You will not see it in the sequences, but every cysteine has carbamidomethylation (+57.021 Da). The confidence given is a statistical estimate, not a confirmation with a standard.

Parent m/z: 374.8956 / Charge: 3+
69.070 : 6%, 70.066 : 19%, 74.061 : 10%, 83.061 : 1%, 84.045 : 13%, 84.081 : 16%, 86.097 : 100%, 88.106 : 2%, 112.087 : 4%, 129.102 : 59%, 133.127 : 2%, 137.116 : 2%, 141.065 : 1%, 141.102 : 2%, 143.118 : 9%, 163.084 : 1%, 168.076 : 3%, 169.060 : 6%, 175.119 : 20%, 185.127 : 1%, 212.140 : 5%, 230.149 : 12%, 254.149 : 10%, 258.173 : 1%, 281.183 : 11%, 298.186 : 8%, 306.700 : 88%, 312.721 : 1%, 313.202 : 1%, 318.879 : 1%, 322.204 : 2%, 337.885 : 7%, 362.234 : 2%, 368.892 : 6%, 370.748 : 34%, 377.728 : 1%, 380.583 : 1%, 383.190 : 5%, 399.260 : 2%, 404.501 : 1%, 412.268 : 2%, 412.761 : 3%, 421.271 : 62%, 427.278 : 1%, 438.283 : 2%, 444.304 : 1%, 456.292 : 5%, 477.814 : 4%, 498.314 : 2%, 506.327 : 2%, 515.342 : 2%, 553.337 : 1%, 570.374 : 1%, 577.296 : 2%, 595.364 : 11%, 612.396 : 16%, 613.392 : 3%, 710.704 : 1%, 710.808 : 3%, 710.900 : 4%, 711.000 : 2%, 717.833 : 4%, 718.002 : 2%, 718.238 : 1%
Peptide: (-17.03)-QGITKPAIRR
Match confidence: high
Formula: C49H87N17O13; Share of listed intensity explained: 80%; Bond coverage: 8 of 9; Protein: Histone H4 (H4C1, P62805); Location: 28-37; Species: Homo sapiens; Residues the ladder does not order: I8-R9
Ions assigned:
70.066 immonium P
74.061 immonium T
84.045 a1
84.081 immonium K-NH3
86.097 immonium L/I
112.087 immonium R-NH3
141.065 a2
169.060 b2
175.119 y1
185.127 int. AI
212.140 int. TK-H2O
230.149 int. TK
254.149 a3
258.173 y4^2
281.183 y7^3
298.186 y5-NH3^2
306.700 y5^2
318.879 y8^3
337.885 y9^3
362.234 y6-NH3^2
368.892 p-H2O^3
370.748 y6^2
383.190 b4
412.268 y7-H2O^2
412.761 y7-NH3^2
421.271 y7^2
427.278 y3-NH3
438.283 int. PAIR
444.304 y3
477.814 y8^2
498.314 y4-NH3
506.327 y9^2
515.342 y4
595.364 y5-NH3
612.396 y5

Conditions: The sample derives from Homo sapiens. Recorded for this sample: strain: U2OS; material: cells; method: SILAC labelling, Q Exactive. The spectra were recorded with HCD fragmentation.